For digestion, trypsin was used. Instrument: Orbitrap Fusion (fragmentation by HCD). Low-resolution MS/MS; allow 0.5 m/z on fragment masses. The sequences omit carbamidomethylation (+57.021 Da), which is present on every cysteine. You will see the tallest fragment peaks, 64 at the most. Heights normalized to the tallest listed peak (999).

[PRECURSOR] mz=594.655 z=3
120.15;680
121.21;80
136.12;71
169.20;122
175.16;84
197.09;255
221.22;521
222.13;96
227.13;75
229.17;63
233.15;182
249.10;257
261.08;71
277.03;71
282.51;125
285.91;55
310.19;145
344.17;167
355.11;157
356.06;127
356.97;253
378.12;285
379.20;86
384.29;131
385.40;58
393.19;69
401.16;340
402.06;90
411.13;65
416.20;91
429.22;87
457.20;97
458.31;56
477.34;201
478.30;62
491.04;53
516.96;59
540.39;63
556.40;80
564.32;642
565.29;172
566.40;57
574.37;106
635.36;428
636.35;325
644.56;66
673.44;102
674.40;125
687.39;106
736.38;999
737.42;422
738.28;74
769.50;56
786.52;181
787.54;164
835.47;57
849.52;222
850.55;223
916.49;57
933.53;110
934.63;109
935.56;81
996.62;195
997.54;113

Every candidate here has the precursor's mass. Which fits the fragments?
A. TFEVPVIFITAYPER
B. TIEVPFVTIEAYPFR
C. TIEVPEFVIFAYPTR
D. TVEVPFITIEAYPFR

The answer is A. Matching the b and y ions to the spectrum gives 15 for A, 6 for B, 4 for C and 5 for D.

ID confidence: confident, 99%
Matched peaks:
736.38,y6
120.15,immonium F
564.32,y4
221.22,a2
635.36,y5
737.42,y6 iso1
401.16,y3
378.12,b3
249.10,b2
849.52,y7
477.34,b4
996.62,y8
786.52,b7
565.29,y4 iso1
384.29,y3-NH3
997.54,y8 iso1
933.53,b8
574.37,b5 or b10++
673.44,b6
402.06,y3 iso1
379.20,b3 iso1
175.16,y1
556.40,b5-H2O
136.12,immonium Y
644.56,y11-H2O++
478.30,b4 iso1